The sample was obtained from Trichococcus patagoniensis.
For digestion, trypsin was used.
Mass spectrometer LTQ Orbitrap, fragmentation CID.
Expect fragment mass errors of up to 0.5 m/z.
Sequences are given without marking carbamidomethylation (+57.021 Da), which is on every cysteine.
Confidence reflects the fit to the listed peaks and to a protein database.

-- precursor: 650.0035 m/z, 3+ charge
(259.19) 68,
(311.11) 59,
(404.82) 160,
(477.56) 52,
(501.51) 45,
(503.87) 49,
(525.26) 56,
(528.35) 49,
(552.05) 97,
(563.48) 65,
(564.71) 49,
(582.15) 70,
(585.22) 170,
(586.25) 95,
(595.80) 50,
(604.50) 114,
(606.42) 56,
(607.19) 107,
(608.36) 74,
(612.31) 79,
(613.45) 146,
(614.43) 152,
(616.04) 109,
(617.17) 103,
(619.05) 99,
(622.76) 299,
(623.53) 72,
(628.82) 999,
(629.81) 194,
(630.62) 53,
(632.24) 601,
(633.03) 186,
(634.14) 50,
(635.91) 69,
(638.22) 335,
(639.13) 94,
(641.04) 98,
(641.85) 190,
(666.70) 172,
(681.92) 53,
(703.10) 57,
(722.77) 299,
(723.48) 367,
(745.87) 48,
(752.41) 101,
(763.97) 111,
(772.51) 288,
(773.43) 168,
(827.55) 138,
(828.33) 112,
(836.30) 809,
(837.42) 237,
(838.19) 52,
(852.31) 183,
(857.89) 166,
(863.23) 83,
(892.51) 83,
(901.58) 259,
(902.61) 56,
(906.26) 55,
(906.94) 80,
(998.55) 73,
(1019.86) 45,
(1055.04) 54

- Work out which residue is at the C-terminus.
  Lysine (K)

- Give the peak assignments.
  b2-H2O+: 259.19
y9++: 528.35
y10++: 585.22
y11++: 666.70
y12++: 722.77
a6+: 752.41
y13++: 772.51
y14++: 836.30
b14++: 857.89
y8+: 998.55

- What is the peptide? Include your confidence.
  M[Oxidation]EQVLYLGSYTKRESK
Assignment confidence: 99%

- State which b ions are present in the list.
  b14.